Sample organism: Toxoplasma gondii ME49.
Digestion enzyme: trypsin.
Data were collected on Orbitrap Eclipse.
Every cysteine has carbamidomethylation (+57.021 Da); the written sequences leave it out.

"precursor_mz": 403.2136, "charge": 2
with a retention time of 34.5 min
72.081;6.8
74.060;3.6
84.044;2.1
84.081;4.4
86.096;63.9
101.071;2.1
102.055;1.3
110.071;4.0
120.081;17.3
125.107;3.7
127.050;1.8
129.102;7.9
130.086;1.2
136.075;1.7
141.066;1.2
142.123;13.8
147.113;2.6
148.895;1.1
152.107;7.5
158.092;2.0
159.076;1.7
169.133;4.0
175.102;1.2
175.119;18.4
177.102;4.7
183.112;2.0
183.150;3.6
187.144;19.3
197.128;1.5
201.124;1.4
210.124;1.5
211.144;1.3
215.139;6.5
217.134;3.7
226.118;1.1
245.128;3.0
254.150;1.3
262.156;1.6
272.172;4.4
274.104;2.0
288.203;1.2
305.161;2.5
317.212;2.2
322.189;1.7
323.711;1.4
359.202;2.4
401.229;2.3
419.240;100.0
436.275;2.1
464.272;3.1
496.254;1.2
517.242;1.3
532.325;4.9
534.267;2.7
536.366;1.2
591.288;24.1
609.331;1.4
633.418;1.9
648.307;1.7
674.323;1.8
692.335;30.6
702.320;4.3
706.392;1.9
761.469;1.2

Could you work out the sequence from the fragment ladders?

Since the precursor at m/z 403.2136 has charge 2+, its neutral mass is 804.413 Da.

y series read C-terminus first; origin at water plus a proton (19.018):
y1 175.119: +156.101 = R
y2 322.189: +147.070 = F
y3 419.240: +97.051 = P
y4 534.267: +115.027 = D
y5 591.288: +57.021 = G
y6 692.335: +101.047 = T
What remains between the final y ion and the whole peptide (MH+)? 113.08 = L/I

The matching peptide is LTGDPFR; 804.413 Da is its calculated mass. These steps cannot tell L from I.

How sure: firm, 99%
Matched peaks:
T immonium	74.060
L/I immonium	86.096
F immonium	120.081
int. TG-H2O	141.066
y1-NH3	158.092
int. TG	159.076
y1	175.119
a2	187.144
b2-H2O	197.128
b2	215.139
int. PF-CO	217.134
int. PF	245.128
b3-H2O	254.150
int. TGD	274.104
y2-NH3	305.161
y2	322.189
y3-H2O	401.229
y3	419.240
y4-NH3	517.242
y4	534.267
y5	591.288
y6-H2O	674.323
y6	692.335